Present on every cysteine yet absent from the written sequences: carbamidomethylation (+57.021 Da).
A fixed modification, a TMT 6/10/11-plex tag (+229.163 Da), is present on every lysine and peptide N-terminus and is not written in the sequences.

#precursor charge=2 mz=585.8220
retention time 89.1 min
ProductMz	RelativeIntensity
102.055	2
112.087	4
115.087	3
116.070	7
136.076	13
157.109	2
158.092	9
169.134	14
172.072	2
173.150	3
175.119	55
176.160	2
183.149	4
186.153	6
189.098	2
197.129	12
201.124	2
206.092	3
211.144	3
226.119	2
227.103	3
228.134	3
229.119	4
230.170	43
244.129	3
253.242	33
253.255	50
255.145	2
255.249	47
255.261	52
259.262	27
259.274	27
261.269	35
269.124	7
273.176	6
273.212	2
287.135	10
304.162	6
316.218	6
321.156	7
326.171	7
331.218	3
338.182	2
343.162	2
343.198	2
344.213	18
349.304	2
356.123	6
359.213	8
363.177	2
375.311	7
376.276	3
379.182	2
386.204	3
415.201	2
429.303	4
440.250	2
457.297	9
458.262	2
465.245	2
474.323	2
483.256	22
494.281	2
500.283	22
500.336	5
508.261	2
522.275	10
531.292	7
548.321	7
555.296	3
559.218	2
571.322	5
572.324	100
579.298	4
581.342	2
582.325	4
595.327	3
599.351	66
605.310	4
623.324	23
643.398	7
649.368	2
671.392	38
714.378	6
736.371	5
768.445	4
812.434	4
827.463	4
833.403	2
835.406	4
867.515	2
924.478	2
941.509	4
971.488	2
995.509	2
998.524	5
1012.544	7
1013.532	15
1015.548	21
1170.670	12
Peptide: EYTPLYR, probability 90%
Monoisotopic mass: 1169.6284 Da; Mass error: +0.9 ppm; Bond coverage: 5 of 6; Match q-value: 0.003; Protein: Sulfatase N-terminal domain-containing protein (MGAL_10B063778, A0A8B6DN76); Position in protein: 134-140; Protein's organism: Mytilus galloprovincialis; Neutral mass: 1169.629 Da
Assignments: 175.119 y(1), 338.182 y(2), 548.321 y(4), 649.368 y(5), 812.434 y(6), 359.213 b(1), 522.275 b(2), 623.324 b(3), 157.109 y(1)-H2O, 158.092 y(1)-NH3, 321.156 y(2)-NH3, 531.292 y(4)-NH3, 605.310 b(3)-H2O, 331.218 a(1), 494.281 a(2), 595.327 a(3), 102.055 imm E, 112.087 imm R-NH3, 136.076 imm Y, 230.170 intact tag

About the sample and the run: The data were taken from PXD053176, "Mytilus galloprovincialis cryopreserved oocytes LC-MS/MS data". The sample originates from Mytilus galloprovincialis. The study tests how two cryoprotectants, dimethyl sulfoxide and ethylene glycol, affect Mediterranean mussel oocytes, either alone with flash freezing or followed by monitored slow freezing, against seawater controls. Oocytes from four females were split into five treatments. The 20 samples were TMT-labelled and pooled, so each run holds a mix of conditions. Sample conditions: material: oocytes; multiplexed conditions: seawater control, DMSO 1.5 M, ethylene glycol 1.5 M, each cryoprotectant with flash freezing or monitored slow freezing; fraction: 2. Proteolytic enzyme: trypsin. Measurements were performed with LTQ Orbitrap Elite as the instrument.